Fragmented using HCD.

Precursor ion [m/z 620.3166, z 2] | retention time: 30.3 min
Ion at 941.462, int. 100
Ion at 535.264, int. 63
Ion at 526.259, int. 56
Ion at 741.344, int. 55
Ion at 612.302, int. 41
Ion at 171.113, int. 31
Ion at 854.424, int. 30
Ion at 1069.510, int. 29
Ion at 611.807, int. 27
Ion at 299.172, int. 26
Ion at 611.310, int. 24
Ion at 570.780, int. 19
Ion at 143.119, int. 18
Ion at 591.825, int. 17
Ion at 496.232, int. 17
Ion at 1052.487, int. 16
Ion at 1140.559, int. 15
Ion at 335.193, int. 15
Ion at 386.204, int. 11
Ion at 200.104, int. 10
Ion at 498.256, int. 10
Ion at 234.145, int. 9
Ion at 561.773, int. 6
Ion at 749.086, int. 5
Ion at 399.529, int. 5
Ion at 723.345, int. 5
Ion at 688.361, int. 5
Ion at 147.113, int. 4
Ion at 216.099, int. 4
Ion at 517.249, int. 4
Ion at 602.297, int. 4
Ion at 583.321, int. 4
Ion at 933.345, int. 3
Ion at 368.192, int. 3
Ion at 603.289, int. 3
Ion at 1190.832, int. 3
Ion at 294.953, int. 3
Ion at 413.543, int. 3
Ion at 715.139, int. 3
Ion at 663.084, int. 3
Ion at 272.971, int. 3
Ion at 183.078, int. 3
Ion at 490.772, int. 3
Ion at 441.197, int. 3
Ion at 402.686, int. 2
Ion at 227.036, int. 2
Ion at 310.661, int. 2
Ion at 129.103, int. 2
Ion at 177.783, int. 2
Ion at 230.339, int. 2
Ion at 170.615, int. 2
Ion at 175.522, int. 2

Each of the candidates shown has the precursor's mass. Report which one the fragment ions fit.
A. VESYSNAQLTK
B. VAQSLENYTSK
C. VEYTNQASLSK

The answer is B. Matches among the b and y ions: 3 for A, 15 for B and 4 for C.

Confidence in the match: firm, 99%
Labelled peaks: y_8 941.462, y_9^2+ 535.264, y_9-18^2+ 526.259, y_6 741.344, y_5 612.302, b_2 171.113, y_7 854.424, y_9 1069.510, prec-17^2+ 611.807, b_3 299.172, prec-18^2+ 611.310, y_10^2+ 570.780, a_2 143.119, y_9-17 1052.487, y_10 1140.559, y_3 335.193, b_4 386.204, internal AQ 200.104, y_4 498.256, y_2 234.145, y_10-18^2+ 561.773, y_1 147.113, internal QS 216.099, b_4-18 368.192, y_1-18 129.103